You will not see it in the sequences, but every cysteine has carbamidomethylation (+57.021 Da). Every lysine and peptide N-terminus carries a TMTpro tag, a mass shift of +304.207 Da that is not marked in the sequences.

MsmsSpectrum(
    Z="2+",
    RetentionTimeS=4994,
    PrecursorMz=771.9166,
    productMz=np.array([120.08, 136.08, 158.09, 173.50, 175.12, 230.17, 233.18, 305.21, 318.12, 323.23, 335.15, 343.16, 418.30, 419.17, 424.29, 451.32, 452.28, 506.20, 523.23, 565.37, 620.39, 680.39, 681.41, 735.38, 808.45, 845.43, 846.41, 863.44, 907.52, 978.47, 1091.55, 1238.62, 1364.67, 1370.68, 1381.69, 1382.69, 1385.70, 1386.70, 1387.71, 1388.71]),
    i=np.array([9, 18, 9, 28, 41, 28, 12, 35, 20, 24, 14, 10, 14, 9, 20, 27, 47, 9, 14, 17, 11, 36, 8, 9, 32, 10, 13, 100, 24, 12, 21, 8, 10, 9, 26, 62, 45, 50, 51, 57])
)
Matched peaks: [(120.08, "imm. F"), (158.09, "y1-NH3"), (175.12, "y1"), (305.21, "whole tag"), (318.12, "y2-NH3"), (335.15, "y2"), (343.16, "DQV internal"), (419.17, "y3-NH3"), (424.29, "a1"), (452.28, "b1"), (506.20, "y4-NH3"), (523.23, "y4"), (565.37, "b2"), (680.39, "b3"), (735.38, "y6"), (808.45, "b4"), (845.43, "y7-H2O"), (846.41, "y7-NH3"), (863.44, "y7"), (907.52, "b5"), (978.47, "y8"), (1091.55, "y9")]
Possible sequences:
- FIDQVLSTCR, 0.99
Mods: only the fixed ones; Molecular formula: C61[13C]7H112N16[15N]2O20S; Theoretical neutral mass: 1541.8197 Da; Bond coverage: 8 of 9; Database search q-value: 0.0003

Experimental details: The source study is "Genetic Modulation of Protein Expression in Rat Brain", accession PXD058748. The sample originates from Rattus norvegicus. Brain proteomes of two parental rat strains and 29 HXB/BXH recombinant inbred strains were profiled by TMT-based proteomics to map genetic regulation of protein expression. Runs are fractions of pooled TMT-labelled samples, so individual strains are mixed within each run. Sample conditions: material: whole brain. The protease here was trypsin. The measurements used Orbitrap Fusion as the mass spectrometer and HCD for fragmentation.